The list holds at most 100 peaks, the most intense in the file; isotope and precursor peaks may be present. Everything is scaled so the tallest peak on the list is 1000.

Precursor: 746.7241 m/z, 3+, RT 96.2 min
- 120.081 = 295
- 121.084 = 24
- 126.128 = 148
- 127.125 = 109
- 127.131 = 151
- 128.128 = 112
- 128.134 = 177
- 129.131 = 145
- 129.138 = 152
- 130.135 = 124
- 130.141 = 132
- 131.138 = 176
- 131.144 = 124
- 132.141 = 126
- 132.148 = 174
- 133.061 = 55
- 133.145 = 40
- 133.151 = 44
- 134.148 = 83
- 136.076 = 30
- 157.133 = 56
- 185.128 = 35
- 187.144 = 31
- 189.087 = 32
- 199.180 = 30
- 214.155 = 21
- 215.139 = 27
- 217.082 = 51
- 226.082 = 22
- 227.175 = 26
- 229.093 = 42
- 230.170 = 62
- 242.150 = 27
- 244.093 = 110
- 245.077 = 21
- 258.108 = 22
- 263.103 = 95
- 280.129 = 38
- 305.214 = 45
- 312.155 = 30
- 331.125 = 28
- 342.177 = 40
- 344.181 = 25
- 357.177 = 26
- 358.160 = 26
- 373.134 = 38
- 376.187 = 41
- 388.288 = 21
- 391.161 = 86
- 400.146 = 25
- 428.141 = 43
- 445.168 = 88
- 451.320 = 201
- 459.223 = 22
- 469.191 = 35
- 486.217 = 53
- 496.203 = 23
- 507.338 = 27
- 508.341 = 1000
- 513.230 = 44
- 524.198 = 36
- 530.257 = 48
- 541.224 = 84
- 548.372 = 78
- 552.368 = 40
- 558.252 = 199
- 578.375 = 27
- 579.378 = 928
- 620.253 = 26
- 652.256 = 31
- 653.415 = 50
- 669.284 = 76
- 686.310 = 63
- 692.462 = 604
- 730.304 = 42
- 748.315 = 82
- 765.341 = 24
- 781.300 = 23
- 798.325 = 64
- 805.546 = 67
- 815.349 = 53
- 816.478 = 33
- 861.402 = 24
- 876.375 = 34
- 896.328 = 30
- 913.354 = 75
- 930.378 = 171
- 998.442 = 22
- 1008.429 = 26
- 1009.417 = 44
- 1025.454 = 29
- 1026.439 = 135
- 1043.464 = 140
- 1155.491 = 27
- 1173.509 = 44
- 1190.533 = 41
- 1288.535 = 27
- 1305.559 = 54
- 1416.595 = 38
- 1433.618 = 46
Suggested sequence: SENNLQEDLFDQILAGK[TMTpro] (99%)
Mods: a TMTpro tag on K17
Formula: C91[13C]7H157N23[15N]2O34
Residues the ladder does not order: S1-E2
Annotated peaks: y1+ +K[TMTpro] at 451.32, y2+ +G at 508.34, y3+ +A at 579.38, y4+ +L at 692.46, y5+ +I at 805.55, b2+ +SE at 217.08, b3+ +N at 331.13, b4+ +N at 445.17, b5+ +L at 558.25, b6+ +Q at 686.31, b7+ +E at 815.35, b8+ +D at 930.38, b9+ +L at 1043.46, b10+ +F at 1190.53, b11+ +D at 1305.56, b12+ +Q at 1433.62, b4-NH3+ at 428.14, b5-NH3+ at 541.22, b6-NH3+ at 669.28, b7-NH3+ at 798.33, b8-NH3+ at 913.35, b9-H2O+ at 1025.45, b9-NH3+ at 1026.44, b10-NH3+ at 1173.51, b11-NH3+ at 1288.54, b12-NH3+ at 1416.60, a2+ at 189.09, a5+ at 530.26, int(LA-CO) at 157.13, int(LA) at 185.13, int(IL-CO) at 199.18, int(LQ-CO) at 214.16, int(EN-H2O) at 226.08, int(IL) at 227.18, int(NN) at 229.09, int(LQ) at 242.15, int(EN) at 244.09, int(ED) at 245.08, int(QE) at 258.11, int(FD) at 263.10, int(NNL) at 342.18, int(DQI) at 357.18, int(EDL) at 358.16, int(QED) at 373.13, int(DLF) at 376.19, int(FDQ) at 391.16, int(LQED) at 486.22, imm. F at 120.08, intact tag at 305.21, tag reporter at 126.13, tag reporter at 127.13, tag reporter at 127.13, tag reporter at 128.13, tag reporter at 128.13, tag reporter at 129.13, tag reporter at 129.14, tag reporter at 130.14, tag reporter at 130.14, tag reporter at 131.14, tag reporter at 131.14, tag reporter at 132.14, tag reporter at 132.15, tag reporter at 133.15, tag reporter at 133.15, tag reporter at 134.15, imm. F M+1 at 121.08

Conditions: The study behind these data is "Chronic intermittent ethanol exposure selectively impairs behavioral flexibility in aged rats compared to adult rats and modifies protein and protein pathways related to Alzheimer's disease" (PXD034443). Biological source: Rattus norvegicus. Recorded for this sample: material: hippocampus; time: young adult (8 weeks old at start); tmt mix: ethanol gavage and water gavage rats; fraction: 18. The proteins underwent trypsin digestion. The measurements were made on Q Exactive HF.